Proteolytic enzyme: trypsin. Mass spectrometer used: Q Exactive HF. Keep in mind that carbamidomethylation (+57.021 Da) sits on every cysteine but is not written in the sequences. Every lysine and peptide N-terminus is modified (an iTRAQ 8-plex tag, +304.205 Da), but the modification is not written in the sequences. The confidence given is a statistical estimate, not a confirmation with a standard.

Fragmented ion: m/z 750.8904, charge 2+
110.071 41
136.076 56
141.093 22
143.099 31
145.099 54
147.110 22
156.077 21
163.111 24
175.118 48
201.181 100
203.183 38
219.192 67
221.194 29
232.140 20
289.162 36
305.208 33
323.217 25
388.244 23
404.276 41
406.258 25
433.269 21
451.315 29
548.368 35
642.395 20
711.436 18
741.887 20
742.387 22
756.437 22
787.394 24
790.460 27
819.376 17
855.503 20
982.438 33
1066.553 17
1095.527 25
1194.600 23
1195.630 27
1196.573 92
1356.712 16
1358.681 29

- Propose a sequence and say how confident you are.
  #1 TIYQCIENR | 0.99

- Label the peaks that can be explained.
  136.076 imm Y, 175.118 y(1), 289.162 y(2), 982.438 y(7), 406.258 b(1), 1095.527 y(8), 1194.600 b(7)-H2O, 742.387 parent-H2O++ M+1, 741.887 parent-H2O++, 819.376 y(6), 1066.553 b(6)-NH3